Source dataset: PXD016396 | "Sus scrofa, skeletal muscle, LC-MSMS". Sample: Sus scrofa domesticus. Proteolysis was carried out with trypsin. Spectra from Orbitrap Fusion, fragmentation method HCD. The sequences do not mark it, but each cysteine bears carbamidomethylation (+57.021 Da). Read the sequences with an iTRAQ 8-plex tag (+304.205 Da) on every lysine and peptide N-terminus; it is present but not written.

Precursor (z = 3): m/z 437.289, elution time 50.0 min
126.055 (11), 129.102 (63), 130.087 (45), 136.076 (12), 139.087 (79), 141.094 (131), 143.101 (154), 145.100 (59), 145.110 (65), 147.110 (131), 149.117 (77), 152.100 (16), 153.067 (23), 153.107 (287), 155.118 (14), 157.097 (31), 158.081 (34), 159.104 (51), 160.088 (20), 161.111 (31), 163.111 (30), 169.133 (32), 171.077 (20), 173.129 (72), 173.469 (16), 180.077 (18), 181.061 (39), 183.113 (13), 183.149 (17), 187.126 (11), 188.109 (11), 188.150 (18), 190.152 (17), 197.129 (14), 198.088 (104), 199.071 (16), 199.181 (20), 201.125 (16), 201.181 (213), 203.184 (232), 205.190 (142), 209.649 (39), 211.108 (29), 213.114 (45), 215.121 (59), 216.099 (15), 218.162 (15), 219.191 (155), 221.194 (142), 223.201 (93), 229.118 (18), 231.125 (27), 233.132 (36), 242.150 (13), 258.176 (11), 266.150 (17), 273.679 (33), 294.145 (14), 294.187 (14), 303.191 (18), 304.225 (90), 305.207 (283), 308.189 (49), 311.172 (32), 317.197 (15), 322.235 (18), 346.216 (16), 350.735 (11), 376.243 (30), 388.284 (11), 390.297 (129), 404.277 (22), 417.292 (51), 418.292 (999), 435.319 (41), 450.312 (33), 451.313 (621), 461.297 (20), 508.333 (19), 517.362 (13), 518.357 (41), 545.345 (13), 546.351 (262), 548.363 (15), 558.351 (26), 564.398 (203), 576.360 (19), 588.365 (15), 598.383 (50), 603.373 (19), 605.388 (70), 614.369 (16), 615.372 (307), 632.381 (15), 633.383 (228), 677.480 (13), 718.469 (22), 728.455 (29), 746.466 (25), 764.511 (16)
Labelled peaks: y1 +K (451.313) | y2 +L (564.398) | y3 +L (677.480) | y4 +S (764.511) | b1 +L (418.292) | b3 +AG (546.351) | b4 +S (633.383) | b5 +L (746.466) | b4-H2O (615.372) | b5-H2O (728.455) | a1 (390.297) | a3 (518.357) | a4 (605.388) | a5 (718.469)
Leading candidate: LAGSLLK [50%] or IAGSLLK [50%]
Neutral mass: 1308.845 Da